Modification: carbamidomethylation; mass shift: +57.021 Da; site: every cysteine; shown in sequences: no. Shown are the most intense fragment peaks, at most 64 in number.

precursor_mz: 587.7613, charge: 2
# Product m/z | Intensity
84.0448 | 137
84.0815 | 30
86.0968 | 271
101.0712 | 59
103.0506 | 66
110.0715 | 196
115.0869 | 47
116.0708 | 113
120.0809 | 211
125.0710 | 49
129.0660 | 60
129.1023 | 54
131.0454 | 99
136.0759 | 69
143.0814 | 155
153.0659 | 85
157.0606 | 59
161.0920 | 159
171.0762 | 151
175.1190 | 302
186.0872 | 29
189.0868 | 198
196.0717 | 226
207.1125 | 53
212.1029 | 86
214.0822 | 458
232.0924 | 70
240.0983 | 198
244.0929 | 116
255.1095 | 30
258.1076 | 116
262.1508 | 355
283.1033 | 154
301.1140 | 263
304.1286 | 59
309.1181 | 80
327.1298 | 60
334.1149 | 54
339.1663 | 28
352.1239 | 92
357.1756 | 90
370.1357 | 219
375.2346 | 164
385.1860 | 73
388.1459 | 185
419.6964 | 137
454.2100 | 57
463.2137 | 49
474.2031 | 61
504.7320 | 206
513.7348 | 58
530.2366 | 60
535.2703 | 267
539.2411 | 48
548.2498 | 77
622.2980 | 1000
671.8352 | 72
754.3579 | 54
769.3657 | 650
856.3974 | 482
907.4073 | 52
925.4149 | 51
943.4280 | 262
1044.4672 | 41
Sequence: (+43.01)-STSSFSCLSR
ID confidence: confident, 99%
Mods: carbamylation on the N-terminus
Elemental formula: C46H75N15O19S
Monoisotopic mass: 1173.5084 Da
Precursor error: -0.3 ppm
Share of listed intensity explained: 63%
Bond coverage: 9 of 9
From protein: Keratin, type II cytoskeletal 2 epidermal (KRT2, P35908)
Organism: Homo sapiens
Order taken from the database: none
Peak labels: 86.0968 immonium L/I | 103.0506 a_1 | 120.0809 immonium F | 131.0454 b_1 | 161.0920 internal TS-CO | 171.0762 internal TS-H2O | 175.1190 y_1 | 189.0868 internal TS | 214.0822 b_2-H2O | 232.0924 b_2 | 262.1508 y_2 | 301.1140 b_3-H2O | 375.2346 y_3 | 385.1860 y_6²⁺ | 388.1459 b_4-H2O | 419.6964 y_7-H2O²⁺ | 463.2137 y_8-H2O²⁺ | 513.7348 y_9-H2O²⁺ | 535.2703 y_4 | 622.2980 y_5 | 769.3657 y_6 | 856.3974 y_7 | 925.4149 y_8-H2O | 943.4280 y_8

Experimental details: Organism(s): Homo sapiens. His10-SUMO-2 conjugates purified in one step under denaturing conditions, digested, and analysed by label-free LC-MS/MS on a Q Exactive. The proteins underwent trypsin digestion. Fragmentation by HCD.